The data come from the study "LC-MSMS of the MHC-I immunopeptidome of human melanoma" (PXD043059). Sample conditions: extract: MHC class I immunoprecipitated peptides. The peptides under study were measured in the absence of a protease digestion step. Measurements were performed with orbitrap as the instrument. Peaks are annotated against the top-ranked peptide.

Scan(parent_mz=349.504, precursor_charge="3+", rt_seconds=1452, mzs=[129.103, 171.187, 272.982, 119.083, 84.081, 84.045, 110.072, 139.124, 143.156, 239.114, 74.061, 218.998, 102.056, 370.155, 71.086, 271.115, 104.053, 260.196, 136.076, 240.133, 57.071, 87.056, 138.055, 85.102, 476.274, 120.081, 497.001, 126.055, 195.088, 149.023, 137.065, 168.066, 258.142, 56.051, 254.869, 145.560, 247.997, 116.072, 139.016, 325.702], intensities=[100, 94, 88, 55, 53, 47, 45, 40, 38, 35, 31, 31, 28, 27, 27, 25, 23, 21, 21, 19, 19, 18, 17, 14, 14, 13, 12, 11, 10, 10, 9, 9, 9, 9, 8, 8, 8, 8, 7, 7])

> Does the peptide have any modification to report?
No, none to report.

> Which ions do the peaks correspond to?
260.20 y2; 476.27 y4; 239.11 b2; 370.16 b3; 74.06 a1; 84.05 Imm-E-H2O; 84.08 Imm-K-NH3; 87.06 Imm-N; 102.06 Imm-E; 104.05 Imm-M; 110.07 Imm-H

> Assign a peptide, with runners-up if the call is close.
1. THMNSSEKL, probability 0.95

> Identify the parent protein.
Leucine-rich repeat-containing protein 42 (LRRC42, Q9Y546), residues 355 to 363.